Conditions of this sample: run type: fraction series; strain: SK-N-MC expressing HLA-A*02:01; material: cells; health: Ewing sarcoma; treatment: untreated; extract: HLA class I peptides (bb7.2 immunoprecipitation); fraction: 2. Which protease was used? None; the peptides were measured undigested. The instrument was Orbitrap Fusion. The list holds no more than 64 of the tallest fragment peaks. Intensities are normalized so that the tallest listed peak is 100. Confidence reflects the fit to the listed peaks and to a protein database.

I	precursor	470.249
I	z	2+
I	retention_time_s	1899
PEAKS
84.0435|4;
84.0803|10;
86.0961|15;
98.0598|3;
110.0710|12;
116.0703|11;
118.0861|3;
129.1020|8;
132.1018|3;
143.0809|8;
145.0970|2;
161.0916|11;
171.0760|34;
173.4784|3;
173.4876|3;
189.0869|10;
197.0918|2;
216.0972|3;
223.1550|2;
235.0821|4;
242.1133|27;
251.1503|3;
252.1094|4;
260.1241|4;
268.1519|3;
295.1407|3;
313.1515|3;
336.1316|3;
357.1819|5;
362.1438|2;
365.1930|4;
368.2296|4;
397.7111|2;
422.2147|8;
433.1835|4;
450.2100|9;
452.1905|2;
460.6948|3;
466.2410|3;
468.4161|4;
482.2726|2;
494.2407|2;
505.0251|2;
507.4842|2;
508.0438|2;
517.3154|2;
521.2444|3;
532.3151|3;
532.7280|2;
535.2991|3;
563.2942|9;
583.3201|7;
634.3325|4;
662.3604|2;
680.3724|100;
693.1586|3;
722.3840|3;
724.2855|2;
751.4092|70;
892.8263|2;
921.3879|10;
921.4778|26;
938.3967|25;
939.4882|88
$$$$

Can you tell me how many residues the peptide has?
A total of 9 residues.

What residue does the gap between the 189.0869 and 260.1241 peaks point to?
Gap: 71.0372 | Match: alanine (A) | Residue mass: 71.0371

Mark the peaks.
118.0861 y1 +V, 368.2296 y3 +HL, 482.2726 y4 +N, 583.3201 y5 +T, 680.3724 y6 +P, 751.4092 y7 +A, 189.0869 b2 +ST, 260.1241 b3 +A, 662.3604 y6-H2O, 171.0760 b2-H2O, 242.1133 b3-H2O, 161.0916 a2, 939.4882 p, 216.0972 internal-TN, 223.1550 internal-HL-CO, 251.1503 internal-HL, 252.1094 internal-NH, 295.1407 internal-PTN-H2O, 313.1515 internal-PTN, 365.1930 internal-NHL, 450.2100 internal-PTNH, 466.2410 internal-TNHL, 563.2942 internal-PTNHL, 86.0961 Imm-L/I, 110.0710 Imm-H

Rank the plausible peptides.
STAPTNHLV
Est. probability: 99%
Not ruled out: nothing close